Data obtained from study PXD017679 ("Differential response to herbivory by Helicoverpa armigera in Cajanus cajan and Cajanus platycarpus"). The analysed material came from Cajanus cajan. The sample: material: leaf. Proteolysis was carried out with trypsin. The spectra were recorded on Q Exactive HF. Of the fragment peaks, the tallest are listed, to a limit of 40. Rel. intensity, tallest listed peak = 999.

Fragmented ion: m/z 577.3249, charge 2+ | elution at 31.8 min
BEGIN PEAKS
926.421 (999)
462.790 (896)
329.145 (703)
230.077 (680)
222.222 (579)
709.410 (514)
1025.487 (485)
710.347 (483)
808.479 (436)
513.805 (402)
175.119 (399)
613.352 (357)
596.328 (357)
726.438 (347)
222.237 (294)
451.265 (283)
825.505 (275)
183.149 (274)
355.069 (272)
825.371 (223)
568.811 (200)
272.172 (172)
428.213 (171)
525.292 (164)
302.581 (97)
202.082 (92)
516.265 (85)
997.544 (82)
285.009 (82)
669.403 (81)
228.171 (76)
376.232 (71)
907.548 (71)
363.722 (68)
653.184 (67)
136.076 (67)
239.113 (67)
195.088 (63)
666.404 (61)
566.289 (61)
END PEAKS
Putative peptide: NDVVLANRPR (prob. 99%)
Modified residues: none
Chemical formula: C48H84N18O15
Calculated mass: 1152.6364 Da
Precursor error: -1.0 ppm
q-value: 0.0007
Residues the ladder does not order: N1-D2, A6-R8
Peak labels:
y1: 175.12
a2: 202.08
b2: 230.08
y2: 272.17
b3: 329.15
y6 2+: 363.72
b4: 428.21
y8 2+: 462.79
y4-NH3: 525.29
precursor-NH3 2+: 568.81
y5-NH3: 596.33
y5: 613.35
y6-NH3: 709.41
y6: 726.44
y7-NH3: 808.48
y7: 825.51
y8-NH3: 907.55